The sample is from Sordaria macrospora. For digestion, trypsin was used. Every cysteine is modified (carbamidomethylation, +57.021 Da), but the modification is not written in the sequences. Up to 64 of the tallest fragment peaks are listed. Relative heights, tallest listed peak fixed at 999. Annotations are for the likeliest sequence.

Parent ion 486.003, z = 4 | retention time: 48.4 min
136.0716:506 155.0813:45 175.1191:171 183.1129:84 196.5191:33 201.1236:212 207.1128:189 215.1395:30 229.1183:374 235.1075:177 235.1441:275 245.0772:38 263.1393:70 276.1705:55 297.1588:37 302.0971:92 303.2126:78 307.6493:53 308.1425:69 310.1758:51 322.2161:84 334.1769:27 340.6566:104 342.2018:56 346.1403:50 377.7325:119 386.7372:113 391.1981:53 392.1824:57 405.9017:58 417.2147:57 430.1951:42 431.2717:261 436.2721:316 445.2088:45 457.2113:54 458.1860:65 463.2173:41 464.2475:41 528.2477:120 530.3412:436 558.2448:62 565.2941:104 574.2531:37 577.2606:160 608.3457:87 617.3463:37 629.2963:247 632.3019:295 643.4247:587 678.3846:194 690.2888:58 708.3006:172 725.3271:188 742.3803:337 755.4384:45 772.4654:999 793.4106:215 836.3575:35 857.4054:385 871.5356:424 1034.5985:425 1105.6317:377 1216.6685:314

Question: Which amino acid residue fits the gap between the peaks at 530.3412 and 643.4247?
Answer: The peaks are 113.0835 apart, matching leucine or isoleucine (L/I) with residue mass 113.0841.

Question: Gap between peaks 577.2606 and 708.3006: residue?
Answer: The match is methionine (M): gap 131.0400, residue mass 131.0405.

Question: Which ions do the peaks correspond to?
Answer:
* 175.1191 = y1 +R
* 303.2126 = y2 +K
* 431.2717 = y3 +Q
* 530.3412 = y4 +V
* 643.4247 = y5 +L
* 322.2161 = y5++
* 772.4654 = y6 +E
* 386.7372 = y6++
* 871.5356 = y7 +V
* 436.2721 = y7++
* 1034.5985 = y8 +Y
* 1105.6317 = y9 +A
* 617.3463 = y10++ +Q
* 417.2147 = y14++++
* 276.1705 = b2 +FK
* 391.1981 = b3 +D
* 577.2606 = b5 +EG
* 708.3006 = b6 +M
* 836.3575 = b7 +Q
* 755.4384 = y6-NH3
* 377.7325 = y6-H2O++
* 1216.6685 = y10-NH3
* 608.3457 = y10-H2O++
* 690.2888 = b6-H2O
* 346.1403 = b6-NH3++
* 207.1128 = AY-CO internal
* 235.1075 = AY internal
* 235.1441 = YV-CO internal
* 245.0772 = DE internal
* 263.1393 = YV internal
* 302.0971 = DEG internal
* 334.1769 = AYV internal
* 392.1824 = YVE internal
* 430.1951 = KDEG internal
* 463.2173 = AYVE internal

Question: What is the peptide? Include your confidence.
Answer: FKDEGMQAYVELVQKR, probability 0.99
Further peaks fit a co-eluting peptide: IDLTAM(ox)YK, 2+, precursor 485.75. Ions: b2 229.1183, y2 310.1758, b3 342.2018, y3 457.2113, y4 528.2477, y5 629.2963, y6 742.3803, y7 857.4054